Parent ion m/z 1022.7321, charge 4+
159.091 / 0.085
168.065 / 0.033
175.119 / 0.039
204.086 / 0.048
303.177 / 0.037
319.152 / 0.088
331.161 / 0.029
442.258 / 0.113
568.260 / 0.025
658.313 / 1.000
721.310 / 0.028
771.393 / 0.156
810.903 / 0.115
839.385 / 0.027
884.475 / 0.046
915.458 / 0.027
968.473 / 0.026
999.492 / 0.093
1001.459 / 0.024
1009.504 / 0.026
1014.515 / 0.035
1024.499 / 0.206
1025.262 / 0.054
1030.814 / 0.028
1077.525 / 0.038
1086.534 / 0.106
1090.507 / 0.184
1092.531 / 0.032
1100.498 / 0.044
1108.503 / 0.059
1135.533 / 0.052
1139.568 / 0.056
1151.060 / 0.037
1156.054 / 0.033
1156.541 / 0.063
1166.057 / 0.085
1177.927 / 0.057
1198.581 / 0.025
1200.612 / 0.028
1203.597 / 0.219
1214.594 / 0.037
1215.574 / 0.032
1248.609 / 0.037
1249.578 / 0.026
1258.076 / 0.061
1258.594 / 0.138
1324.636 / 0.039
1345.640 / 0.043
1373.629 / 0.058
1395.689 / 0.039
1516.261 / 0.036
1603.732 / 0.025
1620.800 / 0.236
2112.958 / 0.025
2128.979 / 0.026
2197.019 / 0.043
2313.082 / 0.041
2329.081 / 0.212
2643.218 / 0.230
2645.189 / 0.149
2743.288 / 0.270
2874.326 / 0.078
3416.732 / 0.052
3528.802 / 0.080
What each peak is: 175.119 y1; 303.177 y2; 658.313 y5; 771.393 y6; 884.475 y7; 999.492 y8; 1086.534 y9; 1214.594 y10; 1345.640 y11; 1090.507 b9; 1203.597 b10; 2128.979 b21; 1108.503 b22^2; 2329.081 b23; 1258.076 b24^2; 2743.288 b26; 2874.326 b27; 1001.459 b28^3; 1156.054 b23-H2O^2; 1156.541 b23-NH3^2; 1249.578 b24-NH3^2; 159.091 immonium W
Peptide call: RAFEETQIDIPGGGSHGGSTMSLWEVMQSDLIPEEQR
ID confidence: good, 90%
Formula: C174H271N49O61S2 | Theoretical neutral mass: 4086.9051 Da | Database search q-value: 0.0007 | From protein: Plectin (PLEC, Q15149) | Position in protein: 3702-3738 | Precursor neutral mass: 4086.899 Da

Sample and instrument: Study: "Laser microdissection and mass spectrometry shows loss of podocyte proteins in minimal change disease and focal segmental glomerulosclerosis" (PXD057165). Source organism: Homo sapiens. Enzyme: trypsin. Instrument of acquisition: Q Exactive.